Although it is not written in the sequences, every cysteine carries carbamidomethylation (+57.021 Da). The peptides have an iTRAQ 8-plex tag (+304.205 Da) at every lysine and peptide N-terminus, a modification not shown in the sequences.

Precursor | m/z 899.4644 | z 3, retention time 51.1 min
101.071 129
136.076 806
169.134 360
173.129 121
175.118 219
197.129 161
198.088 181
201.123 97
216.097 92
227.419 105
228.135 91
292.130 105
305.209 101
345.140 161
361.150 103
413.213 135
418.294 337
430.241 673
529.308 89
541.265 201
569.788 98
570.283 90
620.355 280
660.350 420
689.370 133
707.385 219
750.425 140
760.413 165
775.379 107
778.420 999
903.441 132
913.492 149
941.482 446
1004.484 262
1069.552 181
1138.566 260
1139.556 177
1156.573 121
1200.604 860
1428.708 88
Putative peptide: LSDSAYQSINIPVTQDMVPSAR
Est. probability: 99%
Modified residues: only the fixed ones | Chemical formula: C109[13C]7H190N31[15N]O39S | Matched intensity: 94% | Bonds covered: 15 of 21 | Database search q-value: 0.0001 | Order not fixed by the main ion series: S2-D3, I9-I11, P12-V13, P19-A21
Ions assigned:
b5	778.42
y11	1200.60
Imm-Y	136.08
y4	430.24
b6	941.48
y6	660.35
int PV-CO	169.13
b1	418.29
b3	620.36
y9	1004.48
b8-H2O	1138.57
y1	175.12
b4	707.39
int PVTQD	541.27
b7	1069.55
int QS-H2O	198.09
b8-NH3	1139.56
b5-H2O	760.41
int PV	197.13
int TQD	345.14
a6	913.49
a5	750.43
y4-NH3	413.21
b4-H2O	689.37
y8	903.44
Imm-Q	101.07
b8	1156.57
int SI-CO	173.13
y7	775.38
int YQ	292.13
int SI	201.12
int QS	216.10
int IN	228.14
y5	529.31

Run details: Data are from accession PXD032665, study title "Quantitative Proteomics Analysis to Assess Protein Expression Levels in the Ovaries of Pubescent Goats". Sample: Capra hircus. Sample details: strain: Anhui white goat; material: ovary; itraq mix: prepubertal and pubertal ovaries. Enzymatic digestion was performed using trypsin. Spectrometer: Q Exactive HF.